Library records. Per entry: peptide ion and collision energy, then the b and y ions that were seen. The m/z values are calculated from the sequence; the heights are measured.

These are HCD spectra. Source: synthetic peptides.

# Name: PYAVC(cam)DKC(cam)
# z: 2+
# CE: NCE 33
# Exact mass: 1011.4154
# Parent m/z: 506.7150
Ion m/z;Height;ion
179.048;43;y1
261.123;61;b2
307.143;37;y2
332.160;65;b3
422.170;30;y3
431.229;9;b4
582.201;74;y4
681.269;43;y5
706.286;7;b6
752.307;100;y6
834.381;4;b7
915.370;75;y7

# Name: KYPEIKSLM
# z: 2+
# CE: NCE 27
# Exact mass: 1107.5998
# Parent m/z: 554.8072
Ion m/z;Height;ion
150.058;8;y1
263.142;4;y2
292.166;31;b2
389.218;2;b3
409.228;26;y7 2+
423.740;2;b7 2+
478.269;9;y4
480.282;5;b8 2+
490.760;8;y8 2+
591.353;9;y5
631.345;6;b5
720.396;3;y6
759.440;6;b6
817.449;100;y7
846.472;2;b7
959.556;3;b8
980.512;17;y8

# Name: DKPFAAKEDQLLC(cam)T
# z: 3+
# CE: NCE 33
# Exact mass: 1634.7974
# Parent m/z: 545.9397
Ion m/z;Height;ion
120.066;67;y1
244.129;41;b2
280.096;100;y2
341.182;2;b3
393.180;5;y3
488.250;8;b4
501.748;7;b9 2+
559.287;13;b5
565.777;34;b10 2+
622.320;42;b11 2+
630.325;23;b6
678.862;11;b12 2+
758.420;5;b7
1002.489;5;b9
1130.548;5;b10
1243.632;5;b11